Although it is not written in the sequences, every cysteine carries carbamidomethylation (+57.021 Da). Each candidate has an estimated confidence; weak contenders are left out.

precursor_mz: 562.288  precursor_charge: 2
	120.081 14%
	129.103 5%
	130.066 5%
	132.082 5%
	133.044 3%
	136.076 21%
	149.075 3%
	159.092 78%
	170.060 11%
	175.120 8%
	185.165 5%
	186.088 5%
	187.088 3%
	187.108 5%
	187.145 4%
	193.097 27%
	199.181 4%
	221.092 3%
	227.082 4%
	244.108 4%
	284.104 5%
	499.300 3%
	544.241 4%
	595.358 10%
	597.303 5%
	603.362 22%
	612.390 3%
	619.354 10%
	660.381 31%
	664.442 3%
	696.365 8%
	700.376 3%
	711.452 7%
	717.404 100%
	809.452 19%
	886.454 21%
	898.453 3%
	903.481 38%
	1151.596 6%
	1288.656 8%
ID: GYWGGPAFLR, 0.99
Theoretical neutral mass: 1122.5611 Da
Bonds covered: 5 of 9
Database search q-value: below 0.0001
Protein: Sulfide:quinone oxidoreductase, mitochondrial (SQOR, Q9Y6N5)
Position in protein: 433-442
Order not shown by the fragments: G1-Y2, P6-L9
Ion assignments:
* 120.081 = imm. F
* 136.076 = imm. Y
* 159.092 = imm. W
* 175.120 = y(1)
* 193.097 = a(2)
* 221.092 = b(2)
* 244.108 = WG internal
* 603.362 = y(5)
* 660.381 = y(6)
* 700.376 = y(7)-NH3
* 717.404 = y(7)
* 886.454 = y(8)-NH3
* 903.481 = y(8)

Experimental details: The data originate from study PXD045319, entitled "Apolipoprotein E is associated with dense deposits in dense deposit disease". In terms of species, the sample is from Homo sapiens. FFPE kidney sections; glomeruli laser-microdissected, heat-extracted in Tris/zwittergent, reduced (TCEP), alkylated, trypsin/LysC digested; nanoLC C18 80-min gradient, DDA on Orbitrap Exploris 480 or Q Exactive HF. The sample: material: laser-microdissected glomeruli (FFPE kidney biopsy). Peptides were generated by digestion with trypsin.